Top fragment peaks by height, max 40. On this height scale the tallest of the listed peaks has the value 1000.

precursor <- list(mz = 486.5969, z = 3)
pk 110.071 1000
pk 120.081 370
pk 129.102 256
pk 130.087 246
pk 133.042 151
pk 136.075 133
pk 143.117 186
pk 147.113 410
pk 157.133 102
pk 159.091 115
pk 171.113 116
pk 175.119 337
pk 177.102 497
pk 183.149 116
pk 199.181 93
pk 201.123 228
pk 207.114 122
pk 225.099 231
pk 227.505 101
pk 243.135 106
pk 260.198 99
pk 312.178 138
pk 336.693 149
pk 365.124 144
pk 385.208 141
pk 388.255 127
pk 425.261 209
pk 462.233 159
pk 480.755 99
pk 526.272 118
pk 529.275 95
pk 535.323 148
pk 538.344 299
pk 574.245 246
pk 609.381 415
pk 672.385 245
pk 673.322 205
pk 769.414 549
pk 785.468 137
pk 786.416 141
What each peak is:
H immonium	110.071
F immonium	120.081
y1-H2O	129.102
y1-NH3	130.087
internal AV-CO	143.117
y1	147.113
internal AV	171.113
b2	225.099
y2	260.198
y6++	336.693
y4	388.255
b8++	462.233
y5	535.323
b5	574.245
y6	672.385
y7	785.468
Best candidate: HSFMAVIHFAGLK, 0.99
Modified residues: none
Elemental formula: C69H104N18O15S
Precursor error: +2.7 ppm
Organism: Bos taurus

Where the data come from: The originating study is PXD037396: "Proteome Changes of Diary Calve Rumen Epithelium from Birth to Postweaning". The origin of the sample is Bos taurus. The sample: strain: Holstein; material: rumen epithelium. The protease used was trypsin. Instrument: Q Exactive HF; fragmentation: HCD.